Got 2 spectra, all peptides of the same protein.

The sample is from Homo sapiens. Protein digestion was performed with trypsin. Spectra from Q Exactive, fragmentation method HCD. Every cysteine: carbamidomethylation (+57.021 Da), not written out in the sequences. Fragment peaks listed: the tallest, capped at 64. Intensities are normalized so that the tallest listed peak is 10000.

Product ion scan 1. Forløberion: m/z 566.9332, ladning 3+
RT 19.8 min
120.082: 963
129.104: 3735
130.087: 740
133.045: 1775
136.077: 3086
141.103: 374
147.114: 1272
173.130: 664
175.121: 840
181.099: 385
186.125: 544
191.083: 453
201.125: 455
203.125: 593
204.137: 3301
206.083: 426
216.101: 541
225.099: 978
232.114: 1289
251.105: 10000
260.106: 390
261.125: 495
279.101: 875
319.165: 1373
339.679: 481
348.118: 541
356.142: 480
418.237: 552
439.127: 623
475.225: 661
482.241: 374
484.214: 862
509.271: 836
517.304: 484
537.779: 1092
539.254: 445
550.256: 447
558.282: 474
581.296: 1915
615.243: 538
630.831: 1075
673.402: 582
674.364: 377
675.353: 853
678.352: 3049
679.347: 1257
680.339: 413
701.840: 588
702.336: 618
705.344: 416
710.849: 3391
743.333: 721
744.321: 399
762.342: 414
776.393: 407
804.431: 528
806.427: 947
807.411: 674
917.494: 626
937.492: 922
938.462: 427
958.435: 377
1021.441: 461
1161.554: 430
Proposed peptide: DYCVSHMKPYVDGK, probability 99%
What each peak is: 129.104: y1-H2O; 130.087: y1-NH3; 133.045: imm. C(cam); 136.077: imm. Y; 147.114: y1; 186.125: y2-H2O; 204.137: y2; 225.099: internal SH; 251.105: a2; 261.125: internal PY; 279.101: b2; 319.165: y3; 339.679: y6 2+; 356.142: internal SHM; 418.237: y4; 439.127: b3; 475.225: internal PYVD; 537.779: y9 2+; 581.296: y5; 630.831: y11 2+; 678.352: y6; 701.840: y12-H2O 2+; 702.336: y12-NH3 2+; 710.849: y12 2+; 937.492: y8; 1021.441: b8

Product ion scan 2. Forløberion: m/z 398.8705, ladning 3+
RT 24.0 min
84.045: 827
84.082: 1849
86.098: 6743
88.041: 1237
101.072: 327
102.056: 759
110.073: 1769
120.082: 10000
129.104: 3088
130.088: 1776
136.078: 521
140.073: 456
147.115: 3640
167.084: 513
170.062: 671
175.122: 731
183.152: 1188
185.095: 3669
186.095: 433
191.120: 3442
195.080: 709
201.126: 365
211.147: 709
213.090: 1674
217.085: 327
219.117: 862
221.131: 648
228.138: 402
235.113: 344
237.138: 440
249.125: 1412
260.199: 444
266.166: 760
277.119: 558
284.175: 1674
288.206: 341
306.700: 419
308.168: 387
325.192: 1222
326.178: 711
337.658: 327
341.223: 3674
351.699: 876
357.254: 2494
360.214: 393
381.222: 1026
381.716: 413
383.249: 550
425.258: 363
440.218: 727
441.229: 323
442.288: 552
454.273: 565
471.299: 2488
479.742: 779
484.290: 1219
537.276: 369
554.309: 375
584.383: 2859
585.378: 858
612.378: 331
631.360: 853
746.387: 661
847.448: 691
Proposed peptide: AFETDFTVHK, probability 99%
What each peak is: 84.045: imm. E-H2O; 84.082: imm. K-NH3; 88.041: imm. D; 102.056: imm. E; 110.073: imm. H; 120.082: imm. F; 129.104: y1-H2O; 130.088: y1-NH3; 147.115: y1; 191.120: a2; 219.117: b2; 266.166: y2-H2O; 284.175: y2; 383.249: y3; 479.742: y8-H2O 2+; 484.290: y4; 631.360: y5; 746.387: y6; 847.448: y7

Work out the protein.
Spectrin alpha chain, non-erythrocytic 1 (SPTAN1, Q13813).